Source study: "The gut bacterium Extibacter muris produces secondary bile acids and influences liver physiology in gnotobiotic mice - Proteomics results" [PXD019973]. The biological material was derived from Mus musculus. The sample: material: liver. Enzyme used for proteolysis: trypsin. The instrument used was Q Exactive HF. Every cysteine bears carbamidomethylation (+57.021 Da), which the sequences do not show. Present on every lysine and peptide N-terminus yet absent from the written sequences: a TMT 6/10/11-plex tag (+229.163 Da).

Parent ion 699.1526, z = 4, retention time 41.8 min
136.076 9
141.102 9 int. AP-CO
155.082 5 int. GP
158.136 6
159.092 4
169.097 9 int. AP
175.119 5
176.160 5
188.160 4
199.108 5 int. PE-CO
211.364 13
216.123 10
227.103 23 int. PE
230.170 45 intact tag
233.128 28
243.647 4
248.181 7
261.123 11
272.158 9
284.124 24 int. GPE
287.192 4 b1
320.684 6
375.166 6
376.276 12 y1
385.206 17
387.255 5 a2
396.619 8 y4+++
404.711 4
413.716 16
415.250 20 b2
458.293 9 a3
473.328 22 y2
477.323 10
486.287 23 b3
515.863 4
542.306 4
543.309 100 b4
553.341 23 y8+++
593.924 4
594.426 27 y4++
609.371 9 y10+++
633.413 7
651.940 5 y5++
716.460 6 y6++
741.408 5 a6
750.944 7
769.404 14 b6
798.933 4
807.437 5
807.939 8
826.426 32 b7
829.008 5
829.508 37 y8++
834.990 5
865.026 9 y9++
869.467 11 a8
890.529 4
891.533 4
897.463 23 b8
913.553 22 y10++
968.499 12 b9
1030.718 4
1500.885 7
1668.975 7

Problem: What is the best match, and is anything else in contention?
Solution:
#1 GQAGPEGAAPAPEEDKKPK	confident

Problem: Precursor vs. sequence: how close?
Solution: A theoretical m/z of 699.1534 puts the error at -1.1 ppm.

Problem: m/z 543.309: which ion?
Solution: The ion observed at m/z 543.309 is b4. It represents the first 4 residues (GQAG), charge 1+.

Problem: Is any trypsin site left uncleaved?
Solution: Missed after K16; count 1.